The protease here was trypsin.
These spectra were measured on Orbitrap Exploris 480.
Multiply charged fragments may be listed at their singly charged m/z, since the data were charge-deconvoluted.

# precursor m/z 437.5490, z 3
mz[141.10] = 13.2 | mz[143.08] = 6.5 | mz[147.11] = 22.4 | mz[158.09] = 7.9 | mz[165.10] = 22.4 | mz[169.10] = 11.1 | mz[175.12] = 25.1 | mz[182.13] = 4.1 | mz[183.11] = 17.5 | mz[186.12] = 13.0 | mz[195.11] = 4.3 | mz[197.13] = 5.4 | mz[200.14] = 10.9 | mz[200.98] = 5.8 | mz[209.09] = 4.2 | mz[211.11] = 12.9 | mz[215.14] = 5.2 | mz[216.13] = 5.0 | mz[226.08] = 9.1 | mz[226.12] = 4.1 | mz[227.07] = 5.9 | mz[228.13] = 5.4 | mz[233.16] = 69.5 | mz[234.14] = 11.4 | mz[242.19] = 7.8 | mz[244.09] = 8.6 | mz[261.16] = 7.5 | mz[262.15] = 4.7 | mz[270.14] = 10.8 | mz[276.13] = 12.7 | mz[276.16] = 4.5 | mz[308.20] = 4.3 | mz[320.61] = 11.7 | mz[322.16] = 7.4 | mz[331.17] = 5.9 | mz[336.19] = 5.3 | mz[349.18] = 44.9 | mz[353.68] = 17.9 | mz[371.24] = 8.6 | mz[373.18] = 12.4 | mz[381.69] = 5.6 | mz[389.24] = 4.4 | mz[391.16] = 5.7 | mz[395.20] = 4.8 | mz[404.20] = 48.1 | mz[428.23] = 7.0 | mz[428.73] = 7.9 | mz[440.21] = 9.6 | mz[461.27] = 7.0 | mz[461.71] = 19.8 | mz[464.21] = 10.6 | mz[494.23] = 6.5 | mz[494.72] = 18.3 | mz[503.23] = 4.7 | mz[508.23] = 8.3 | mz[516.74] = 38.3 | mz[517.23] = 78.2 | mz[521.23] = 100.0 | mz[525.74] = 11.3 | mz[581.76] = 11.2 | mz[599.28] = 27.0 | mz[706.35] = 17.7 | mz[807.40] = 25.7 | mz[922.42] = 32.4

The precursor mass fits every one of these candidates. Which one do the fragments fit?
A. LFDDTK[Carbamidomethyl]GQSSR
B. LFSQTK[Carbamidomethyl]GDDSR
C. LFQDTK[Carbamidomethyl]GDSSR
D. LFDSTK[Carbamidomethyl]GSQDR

LFQDTK[Carbamidomethyl]GDSSR, labeled C. The matched b and y ions number 6 for A, 5 for B, 14 for C and 4 for D.

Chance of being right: 90%
Assigned peaks:
ion	m/z
y1-NH3	158.09
y1	175.12
a2	233.16
int(QD)	244.09
b2	261.16
y2	262.15
int(FQ)	276.13
y3	349.18
y6^2	353.68
int(FQD)	391.16
y7-H2O^2	395.20
y7^2	404.20
y8^2	461.71
y4	464.21
b9-NH3^2	516.74
y9-NH3^2	517.23
y5	521.23
y9^2	525.74
y10^2	599.28
y6	706.35
y7	807.40
y8	922.42